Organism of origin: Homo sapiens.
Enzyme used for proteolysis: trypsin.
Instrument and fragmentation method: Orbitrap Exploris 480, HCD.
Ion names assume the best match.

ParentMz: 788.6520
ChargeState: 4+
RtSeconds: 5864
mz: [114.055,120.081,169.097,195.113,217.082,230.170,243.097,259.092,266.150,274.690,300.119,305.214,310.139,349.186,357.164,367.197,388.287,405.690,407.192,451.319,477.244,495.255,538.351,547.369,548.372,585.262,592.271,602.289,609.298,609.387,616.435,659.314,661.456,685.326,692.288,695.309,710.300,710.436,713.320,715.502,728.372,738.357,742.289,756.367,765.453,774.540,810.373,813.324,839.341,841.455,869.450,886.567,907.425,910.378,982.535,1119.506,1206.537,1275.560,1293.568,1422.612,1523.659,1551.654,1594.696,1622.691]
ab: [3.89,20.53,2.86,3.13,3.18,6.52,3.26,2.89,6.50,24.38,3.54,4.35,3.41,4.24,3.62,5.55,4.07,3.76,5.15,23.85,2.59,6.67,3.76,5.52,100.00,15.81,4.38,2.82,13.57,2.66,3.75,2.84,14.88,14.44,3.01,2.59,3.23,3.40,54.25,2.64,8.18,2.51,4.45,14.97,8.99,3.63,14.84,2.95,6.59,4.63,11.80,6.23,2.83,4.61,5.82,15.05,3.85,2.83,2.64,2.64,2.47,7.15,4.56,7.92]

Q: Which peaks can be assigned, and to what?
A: y1 +K[TMTpro] at 451.319, y2 +P at 548.372, y2(2+) at 274.690, y3 +I at 661.456, y4 +I at 774.540, y11(2+) at 765.453, b1 +[Acetyl]-A at 114.055, b2 +E at 243.097, b3 +G at 300.119, b5 +ER at 585.262, b6 +Q at 713.320, b6(2+) at 357.164, b7 +P at 810.373, b7(2+) at 405.690, b8 +P at 907.425, b10 +PD at 1119.506, b11 +S at 1206.537, b12 +S at 1293.568, b13 +E at 1422.612, b14 +E at 1551.654, b15 +A at 1622.691, b6-18 at 695.309, b12-18 at 1275.560, a6 at 685.326, a14 at 1523.659, a15 at 1594.696, internal-AP at 169.097, internal-PP at 195.113, internal-SE at 217.082, internal-EE at 259.092, internal-APP at 266.150, internal-PPD at 310.139, internal-PPAT at 367.197, internal-PPPD at 407.192, internal-PPATQ at 495.255, internal-PPATQN at 609.298, internal-PATQNF at 659.314, Imm-F at 120.081, cleaved tag at 305.214

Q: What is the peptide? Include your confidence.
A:
* [Acetyl]-AEGERQPPPDSSEEAPPATQNFIIPK[TMTpro] | almost certain, 99%
Probably co-isolated: [TMTpro]-VIVVGNPANTNC[Carbamidomethyl]LTASK[TMTpro] (3+, m/z 789.45): y2 at 538.351, y3 at 609.387, b3 at 616.435, y4 at 710.436, b4 at 715.502, b6 at 886.567